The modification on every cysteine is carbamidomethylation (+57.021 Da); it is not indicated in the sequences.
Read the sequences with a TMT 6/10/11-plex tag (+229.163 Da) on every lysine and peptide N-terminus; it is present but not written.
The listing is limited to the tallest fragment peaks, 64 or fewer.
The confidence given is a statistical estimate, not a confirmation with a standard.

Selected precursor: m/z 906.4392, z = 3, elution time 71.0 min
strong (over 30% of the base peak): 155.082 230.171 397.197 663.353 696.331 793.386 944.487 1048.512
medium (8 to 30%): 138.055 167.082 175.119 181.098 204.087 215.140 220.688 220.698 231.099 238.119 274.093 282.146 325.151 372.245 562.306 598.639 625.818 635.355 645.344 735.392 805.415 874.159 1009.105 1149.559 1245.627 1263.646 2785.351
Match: SGTSTPTT(ph)PGSTAITPGTPPSYSSR
ID confidence: about even, 55%
Close rivals: SGTSTPT(ph)TPGSTAITPGTPPSYSSR (less likely, 25%); SGTSTPTTPGS(ph)TAITPGTPPSYSSR (less likely, 5%)
The peaks do not settle the modification site.
Protein match: Microtubule-associated protein 2 (Map2, P20357)
Location: 1592-1616
Taxon: Mus musculus
Matched peaks (first sequence): y7 793.386, b5 663.353, y10 1048.512, intact tag 230.171, b8-H3PO4 944.487, int(PG) 155.082, y6 696.331, y7++ 397.197, a5 635.355, y11 1149.559, b5-H2O 645.344, int(PPS) 282.146, b4 562.306, y12-NH3 1245.627, y1 175.119, int(IT) 215.140

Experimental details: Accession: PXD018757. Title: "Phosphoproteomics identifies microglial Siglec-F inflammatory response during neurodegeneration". Sample species: Mus musculus. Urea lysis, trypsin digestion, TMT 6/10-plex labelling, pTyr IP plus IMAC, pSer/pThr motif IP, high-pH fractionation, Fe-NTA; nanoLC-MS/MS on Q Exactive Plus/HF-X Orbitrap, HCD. Conditions of this sample: method: TMT labelled, phosphopeptide enrichment, LC-MS/MS. Proteolytic enzyme: trypsin. For these spectra the fragmentation method was HCD.